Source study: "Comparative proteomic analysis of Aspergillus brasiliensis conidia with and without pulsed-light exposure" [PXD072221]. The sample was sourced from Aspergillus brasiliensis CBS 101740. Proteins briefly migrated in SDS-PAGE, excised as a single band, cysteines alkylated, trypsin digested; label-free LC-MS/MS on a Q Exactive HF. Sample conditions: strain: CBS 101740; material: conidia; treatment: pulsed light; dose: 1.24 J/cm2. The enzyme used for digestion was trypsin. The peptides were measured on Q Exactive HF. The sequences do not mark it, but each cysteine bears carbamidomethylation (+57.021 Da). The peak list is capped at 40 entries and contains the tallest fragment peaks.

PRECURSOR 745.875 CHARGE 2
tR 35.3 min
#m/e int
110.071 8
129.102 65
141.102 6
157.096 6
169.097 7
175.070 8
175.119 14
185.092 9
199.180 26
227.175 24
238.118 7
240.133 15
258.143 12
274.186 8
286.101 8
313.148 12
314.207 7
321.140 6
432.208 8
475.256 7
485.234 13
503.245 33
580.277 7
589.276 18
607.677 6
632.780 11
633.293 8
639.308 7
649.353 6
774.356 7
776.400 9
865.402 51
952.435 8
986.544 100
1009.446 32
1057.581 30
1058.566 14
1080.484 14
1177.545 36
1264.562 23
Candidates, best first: {"ILSPAGSPEATYER": "near certain, 99%"}
Formula: C65H103N17O23; Bonds covered: 8 of 13; Protein match: D-xylose reductase [NAD(P)H] (ASPBRDRAFT_78137, A0A1L9U8C0); Position in protein: 82-95; Taxon: Aspergillus brasiliensis; Precursor neutral mass: 1489.735 Da
Peak annotations: {"y1": 175.12, "a2": 199.18, "b2": 227.18, "internal-SPAG": 313.15, "b3": 314.21, "y11-H2O^2": 580.28, "y11^2": 589.28, "y5": 639.31, "y7": 865.40, "y8": 952.44, "y9": 1009.45, "y10": 1080.48, "y11": 1177.55}
Likely also present: SSEKAPLSCLVAAR/2 at m/z 744.90, with b2 175.07, b4 432.21, b5 503.25, y9 986.54, y10 1057.58